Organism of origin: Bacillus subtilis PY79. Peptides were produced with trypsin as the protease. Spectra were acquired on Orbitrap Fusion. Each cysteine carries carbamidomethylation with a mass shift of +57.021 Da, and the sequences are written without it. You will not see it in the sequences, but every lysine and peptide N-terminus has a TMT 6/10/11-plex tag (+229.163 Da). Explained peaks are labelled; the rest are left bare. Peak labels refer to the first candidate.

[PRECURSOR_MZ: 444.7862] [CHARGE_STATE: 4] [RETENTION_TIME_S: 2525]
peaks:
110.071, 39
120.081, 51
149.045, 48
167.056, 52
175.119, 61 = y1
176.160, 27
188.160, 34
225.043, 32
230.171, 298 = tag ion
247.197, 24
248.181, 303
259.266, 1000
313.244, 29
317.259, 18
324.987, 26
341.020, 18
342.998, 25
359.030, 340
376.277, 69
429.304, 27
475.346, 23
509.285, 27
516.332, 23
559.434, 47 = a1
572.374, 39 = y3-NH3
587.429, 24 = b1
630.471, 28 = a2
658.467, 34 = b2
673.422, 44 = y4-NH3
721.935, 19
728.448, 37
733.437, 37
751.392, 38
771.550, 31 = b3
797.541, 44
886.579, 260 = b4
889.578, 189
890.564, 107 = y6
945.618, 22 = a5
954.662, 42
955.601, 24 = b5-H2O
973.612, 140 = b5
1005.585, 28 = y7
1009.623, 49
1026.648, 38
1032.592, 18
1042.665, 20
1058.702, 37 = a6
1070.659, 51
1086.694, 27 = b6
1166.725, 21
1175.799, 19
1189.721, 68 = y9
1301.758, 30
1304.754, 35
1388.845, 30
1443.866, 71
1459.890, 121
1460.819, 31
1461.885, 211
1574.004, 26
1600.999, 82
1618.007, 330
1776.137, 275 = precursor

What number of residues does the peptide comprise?
The peptide is 10 residues long.

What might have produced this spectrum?
KALN[+0.9840]SLTGKR
Confidence in the match: secure, 99%
Competing matches: none

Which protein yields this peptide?
Small ribosomal subunit protein uS3 (rpsC, P21465), residues 88 to 97.

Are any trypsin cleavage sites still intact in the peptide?
Cleavage did not occur after K1 and K9; the total is 2.